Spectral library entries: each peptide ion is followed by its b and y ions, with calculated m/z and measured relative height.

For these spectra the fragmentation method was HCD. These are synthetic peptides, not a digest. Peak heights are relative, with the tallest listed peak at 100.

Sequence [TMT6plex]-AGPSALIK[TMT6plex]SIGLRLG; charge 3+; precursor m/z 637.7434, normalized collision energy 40
189.1234:14%(y2) 301.2073:72%(b1) 345.2245:10%(y3) 358.2288:57%(b2) 458.3085:11%(y4) 515.3300:35%(y5)
536.8557:11%(y8++) 542.3136:27%(b4) 593.3976:19%(y9++) 598.8920:50%(b8++) 613.3507:87%(b5) 642.4080:63%(b9++)
649.9397:19%(y10++) 685.4583:29%(y11++) 698.9500:25%(b10++) 715.4461:53%(y7) 726.4348:62%(b6) 727.4608:81%(b11++)
728.9742:11%(y12++) 777.5007:33%(y13++) 784.0028:30%(b12++) 806.0114:100%(y14++) 839.5188:33%(b7) 1072.7040:31%(y8)
1185.7881:20%(y9) 1453.9143:15%(b11)

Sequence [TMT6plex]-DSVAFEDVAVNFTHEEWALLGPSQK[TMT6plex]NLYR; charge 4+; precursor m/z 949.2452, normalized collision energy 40
175.1190:20%(y1) 338.1823:3%(y2) 345.1971:10%(b1) 432.2292:12%(b2) 451.2664:2%(y3) 531.2976:28%(b3)
565.3093:2%(y4) 569.3325:2%(y7++) 602.3347:63%(b4) 617.8589:7%(y8++) 646.3696:16%(y9++) 702.9117:7%(y10++)
749.4031:33%(b5) 759.4537:9%(y11++) 794.9722:11%(y12++) 878.4457:18%(b6) 888.0119:9%(y13++) 945.9572:4%(b15++)
952.5332:13%(y14++) 993.4727:100%(b7) 1010.4785:5%(b16++) 1017.0545:10%(y15++) 1085.5840:6%(y16++) 1092.5410:21%(b8)
1136.1078:4%(y17++) 1163.5781:30%(b9) 1209.6420:4%(y18++) 1234.7106:16%(y8) 1262.6466:8%(b10) 1291.7321:38%(y9)
1376.6896:3%(b11) 1404.8160:14%(y10) 1517.9001:8%(y11) 1588.9373:6%(y12)

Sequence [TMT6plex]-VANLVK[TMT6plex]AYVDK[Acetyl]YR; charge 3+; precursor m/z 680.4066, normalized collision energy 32
175.1190:22%(y1) 329.2386:26%(b1) 338.1823:3%(y2) 400.2757:10%(b2) 508.2878:72%(y3) 514.3187:7%(b3)
542.3682:28%(b6++) 577.8867:24%(b7++) 623.3148:4%(y4) 627.4027:14%(b4) 657.3744:13%(y8++) 659.4184:21%(b8++)
706.9086:9%(y9++) 708.9526:19%(b9++) 722.3832:4%(y5) 726.4711:8%(b5) 763.4506:5%(y10++) 766.4661:100%(b10++)
820.4721:8%(y11++) 851.5188:21%(b11++) 855.9907:39%(y12++) 885.4465:7%(y6) 933.0505:24%(b12++) 956.4836:12%(y7)